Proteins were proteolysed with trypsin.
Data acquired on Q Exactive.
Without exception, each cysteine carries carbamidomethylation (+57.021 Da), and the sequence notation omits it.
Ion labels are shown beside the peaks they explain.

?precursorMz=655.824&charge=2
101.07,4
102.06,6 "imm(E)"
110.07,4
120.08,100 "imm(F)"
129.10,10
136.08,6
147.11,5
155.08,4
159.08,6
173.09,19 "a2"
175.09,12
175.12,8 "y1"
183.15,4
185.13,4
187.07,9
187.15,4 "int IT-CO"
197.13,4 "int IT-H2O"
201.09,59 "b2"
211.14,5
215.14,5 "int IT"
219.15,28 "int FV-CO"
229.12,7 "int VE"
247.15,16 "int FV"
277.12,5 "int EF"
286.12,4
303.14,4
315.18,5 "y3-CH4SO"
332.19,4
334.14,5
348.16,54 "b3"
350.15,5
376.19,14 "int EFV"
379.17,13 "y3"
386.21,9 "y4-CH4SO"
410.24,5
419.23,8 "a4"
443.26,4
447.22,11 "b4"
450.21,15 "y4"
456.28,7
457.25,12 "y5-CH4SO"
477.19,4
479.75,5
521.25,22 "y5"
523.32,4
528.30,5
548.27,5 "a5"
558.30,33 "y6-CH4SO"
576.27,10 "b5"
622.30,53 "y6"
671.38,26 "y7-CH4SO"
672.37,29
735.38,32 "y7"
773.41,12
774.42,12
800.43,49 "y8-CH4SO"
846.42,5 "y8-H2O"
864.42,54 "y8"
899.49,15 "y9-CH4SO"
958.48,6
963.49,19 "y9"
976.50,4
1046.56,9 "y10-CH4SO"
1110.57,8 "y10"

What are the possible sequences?
AEFVEITAAGM[+15.9949]R
Match confidence: 99%
Other contenders: none close

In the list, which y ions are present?
y1, y3, y4, y5, y6, y7, y8, y9 and y10.

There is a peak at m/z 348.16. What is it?
Peak m/z 348.16 -> b3: the first 3 residues (AEF), charge 1+.

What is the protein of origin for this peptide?
Inosine-5'-monophosphate dehydrogenase (guaB, A0AAW9CXE9, Burkholderia thailandensis), residues 409 to 420.

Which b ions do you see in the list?
b2, b3, b4 and b5.